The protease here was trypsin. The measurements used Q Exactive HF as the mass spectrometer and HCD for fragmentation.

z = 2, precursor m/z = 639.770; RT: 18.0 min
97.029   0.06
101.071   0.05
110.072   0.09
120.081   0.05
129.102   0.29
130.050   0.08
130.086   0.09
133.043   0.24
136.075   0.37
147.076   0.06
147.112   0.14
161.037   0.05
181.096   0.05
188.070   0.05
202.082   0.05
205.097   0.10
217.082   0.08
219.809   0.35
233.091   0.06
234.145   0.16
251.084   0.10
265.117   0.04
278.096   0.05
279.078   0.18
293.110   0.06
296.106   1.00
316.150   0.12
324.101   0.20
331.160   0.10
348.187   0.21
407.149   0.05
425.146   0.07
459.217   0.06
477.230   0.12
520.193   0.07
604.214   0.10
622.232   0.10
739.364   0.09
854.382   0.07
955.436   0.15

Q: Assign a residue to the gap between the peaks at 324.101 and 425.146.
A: The spacing comes out at 101.045. That corresponds to threonine (T), residue mass 101.048.

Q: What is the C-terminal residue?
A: The residue is lysine (K).

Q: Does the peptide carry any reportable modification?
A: Yes, report carbamidomethylation on C1.

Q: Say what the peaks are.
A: 147.112 = y1 | 234.145 = y2 | 348.187 = y3 | 477.230 = y4 | 739.364 = y6 | 854.382 = y7 | 955.436 = y8 | 324.101 = b2 | 425.146 = b3 | 129.102 = y1-H2O | 130.086 = y1-NH3 | 331.160 = y3-NH3 | 459.217 = y4-H2O | 133.043 = a1 | 296.106 = a2 | 202.082 = int NS | 217.082 = int TD | 265.117 = int YT | 293.110 = int YE | 316.150 = int TDV | 136.075 = imm(Y)

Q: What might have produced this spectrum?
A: C(+57.02)YTDVYENSK (confidence 0.99)

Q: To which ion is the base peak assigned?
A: m/z 296.106 is a2: the first 2 residues (CY), charge 1+, minus CO.

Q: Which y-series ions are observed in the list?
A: y1, y2, y3, y4, y6, y7 and y8.

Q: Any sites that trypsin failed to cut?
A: It has none.